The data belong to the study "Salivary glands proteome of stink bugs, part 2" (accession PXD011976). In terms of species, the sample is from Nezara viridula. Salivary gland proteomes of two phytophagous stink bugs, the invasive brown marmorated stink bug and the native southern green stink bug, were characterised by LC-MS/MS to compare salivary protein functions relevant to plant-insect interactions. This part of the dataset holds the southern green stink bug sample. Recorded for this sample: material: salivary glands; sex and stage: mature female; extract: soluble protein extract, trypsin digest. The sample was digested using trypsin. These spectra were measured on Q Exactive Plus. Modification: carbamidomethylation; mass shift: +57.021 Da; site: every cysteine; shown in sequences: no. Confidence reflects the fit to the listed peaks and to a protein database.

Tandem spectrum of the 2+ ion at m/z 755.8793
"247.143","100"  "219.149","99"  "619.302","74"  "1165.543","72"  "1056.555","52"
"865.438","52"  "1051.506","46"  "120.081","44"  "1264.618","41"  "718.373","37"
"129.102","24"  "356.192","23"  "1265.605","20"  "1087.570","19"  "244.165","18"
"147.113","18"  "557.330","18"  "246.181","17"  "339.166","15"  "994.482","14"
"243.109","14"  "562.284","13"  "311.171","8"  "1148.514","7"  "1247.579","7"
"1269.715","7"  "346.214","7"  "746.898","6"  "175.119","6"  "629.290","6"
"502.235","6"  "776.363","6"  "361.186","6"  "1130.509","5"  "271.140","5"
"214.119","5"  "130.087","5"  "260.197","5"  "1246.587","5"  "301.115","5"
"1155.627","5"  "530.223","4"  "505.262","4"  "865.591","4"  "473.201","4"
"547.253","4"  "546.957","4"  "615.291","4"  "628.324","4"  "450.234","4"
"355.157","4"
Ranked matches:
1) VFVNGEFVGGGSDVK	very high
Mods: none | Chemical formula: C68H103N17O22 | Calculated mass: 1509.7464 Da | Precursor mass error: -1.5 ppm | Cleavages seen: 11 of 14 | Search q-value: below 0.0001 | Protein match: Glutaredoxin-2, mitochondrial (NEZAVI_LOCUS13809, A0A9P0HP51) | Residues: 144-158 | Organism: Nezara viridula | Measured neutral mass: 1509.744 Da
Fragment ions:
m/z 120.081: Imm-F
m/z 129.102: y1-H2O+
m/z 130.087: y1-NH3+
m/z 147.113: y1+
m/z 214.119: int. VN
m/z 219.149: a2+
m/z 246.181: y2+
m/z 247.143: b2+
m/z 271.140: int. VNG
m/z 301.115: int. NGE
m/z 346.214: b3+
m/z 361.186: int. FVN
m/z 505.262: y5+
m/z 562.284: y6+
m/z 619.302: y7+
m/z 629.290: b6-NH3+
m/z 718.373: y8+
m/z 776.363: b7-NH3+
m/z 865.438: y9+
m/z 994.482: y10+
m/z 1051.506: y11+
m/z 1148.514: y12-NH3+
m/z 1165.543: y12+
m/z 1247.579: b13-H2O+
m/z 1264.618: y13+
Probably co-isolated: QNIVPSSEVPLEAK/2 at m/z 755.91, with b2+ 243.109, b3+ 356.192, y5+ 557.330, y10+ 1056.555, y11+ 1155.627